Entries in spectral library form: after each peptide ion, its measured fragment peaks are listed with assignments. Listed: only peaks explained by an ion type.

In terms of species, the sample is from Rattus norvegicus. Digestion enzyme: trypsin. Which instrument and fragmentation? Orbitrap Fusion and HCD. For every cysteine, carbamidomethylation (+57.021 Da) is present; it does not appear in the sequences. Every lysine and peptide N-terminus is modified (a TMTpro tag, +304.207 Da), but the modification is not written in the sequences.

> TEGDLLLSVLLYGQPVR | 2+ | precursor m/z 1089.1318
175.119 259 y1+
305.214 246 whole tag
342.202 216 internal-DLL
354.213 448 y3-NH3+
371.240 279 y3+
378.267 170 a1+
406.262 351 b1+
535.305 310 b2+
707.353 999 b4+
719.383 233 y6+
820.436 535 b5+
933.521 413 b6+
945.551 239 y8+
1080.621 185 precursor-NH3++
1131.653 350 y10+
1214.695 181 b9-H2O+
1244.734 258 y11+
1470.903 260 y13+
ID confidence: 99%

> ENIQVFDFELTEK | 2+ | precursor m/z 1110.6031
120.081 131 imm. F
200.139 83 internal-NI-CO
228.134 64 internal-NI
305.215 602 whole tag
406.262 131 a1+
434.257 442 b1+
451.320 999 y1+
520.304 98 a2+
548.300 450 b2+
580.363 305 y2+
633.390 273 a3+
661.384 452 b3+
681.410 238 y3+
761.448 85 a4+
789.443 711 b4+
794.495 153 y4+
888.511 256 b5+
923.538 91 y5+
1035.578 60 b6+
1070.603 82 y6+
1150.603 126 b7+
1151.609 139 b7+ isotope
1185.626 67 y7+
1332.703 65 y8+
ID confidence: 99%

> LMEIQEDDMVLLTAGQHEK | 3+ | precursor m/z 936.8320
305.214 546 whole tag
342.093 81 internal-EDD-H2O
359.214 122 y3++
360.103 115 internal-EDD
371.193 66 internal-EIQ
390.303 73 a1+
418.298 360 b1+
451.320 999 y1+
451.754 84 y5++
488.162 138 internal-QEDD
549.339 140 b2+
580.362 239 y2+
594.339 73 y8++
650.880 71 y9++
678.381 391 b3+
717.421 200 y3+
791.465 434 b4+
902.499 145 y5+
919.523 222 b5+
973.538 140 y6+
1074.587 190 y7+
1187.670 79 y8+
1278.620 299 b8+
1409.660 98 b9+
ID confidence: 99%

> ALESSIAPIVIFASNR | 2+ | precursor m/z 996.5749
120.081 116 imm. F
158.092 83 y1-NH3+
175.119 359 y1+
183.149 137 internal-PI-CO
211.144 180 internal-PI
243.134 63 internal-LE
272.135 104 y2-NH3+
289.162 65 y2+
305.214 467 whole tag
310.212 231 internal-PIV
348.257 462 a1+
376.251 999 b1+
381.249 78 internal-APIV
423.296 125 internal-PIVI
430.205 65 y4-NH3+
447.231 171 y4+
461.340 96 a2+
489.335 322 b2+
577.272 86 y5-NH3+
594.299 176 y5+
618.378 356 b3+
705.410 223 b4+
707.383 136 y6+
774.431 211 b5-H2O+
792.442 395 b5+
806.451 105 y7+
877.531 83 a6+
887.514 139 b6-H2O+
905.525 293 b6+
976.562 568 b7+
987.570 143 precursor-H2O++
1016.588 569 y9+
1087.624 454 y10+
1200.706 111 y11+
1287.740 179 y12+
1374.774 357 y13+
1503.816 262 y14+
1616.898 246 y15+
ID confidence: 99%